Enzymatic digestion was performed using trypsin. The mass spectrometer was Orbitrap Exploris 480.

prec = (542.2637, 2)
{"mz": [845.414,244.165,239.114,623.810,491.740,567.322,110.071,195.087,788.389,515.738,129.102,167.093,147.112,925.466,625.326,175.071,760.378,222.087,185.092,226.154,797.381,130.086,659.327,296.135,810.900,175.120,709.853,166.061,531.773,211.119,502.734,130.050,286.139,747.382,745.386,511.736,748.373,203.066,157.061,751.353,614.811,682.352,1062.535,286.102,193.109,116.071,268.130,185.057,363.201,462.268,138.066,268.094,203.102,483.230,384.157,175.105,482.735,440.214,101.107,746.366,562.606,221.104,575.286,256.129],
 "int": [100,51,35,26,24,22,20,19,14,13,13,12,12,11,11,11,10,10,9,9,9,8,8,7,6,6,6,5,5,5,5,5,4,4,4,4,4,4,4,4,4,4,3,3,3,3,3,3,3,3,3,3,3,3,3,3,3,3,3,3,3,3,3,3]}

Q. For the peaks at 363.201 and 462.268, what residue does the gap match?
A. Gap 99.067: valine (V), residue mass 99.068.

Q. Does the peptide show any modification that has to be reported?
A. The answer is no.

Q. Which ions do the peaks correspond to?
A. 110.071 -> immonium H | 175.120 -> y1 | 211.119 -> a2 | 221.104 -> b2-H2O | 239.114 -> b2 | 296.135 -> b3 | 363.201 -> y3 | 384.157 -> GYY internal | 462.268 -> y4 | 482.735 -> y8-H2O 2+ | 483.230 -> y8-NH3 2+ | 491.740 -> y8 2+ | 625.326 -> y5 | 788.389 -> y6 | 845.414 -> y7

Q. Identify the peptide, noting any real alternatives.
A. THGYYVSTR
Confidence in the match: near certain, 99%

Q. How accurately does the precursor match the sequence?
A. That is an error of -1.5 ppm, since the calculated m/z is 542.2645.

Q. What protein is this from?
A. Small ribosomal subunit protein uS2m (MRP4, P32902), residues 266 to 274.

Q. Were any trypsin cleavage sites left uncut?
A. None were missed.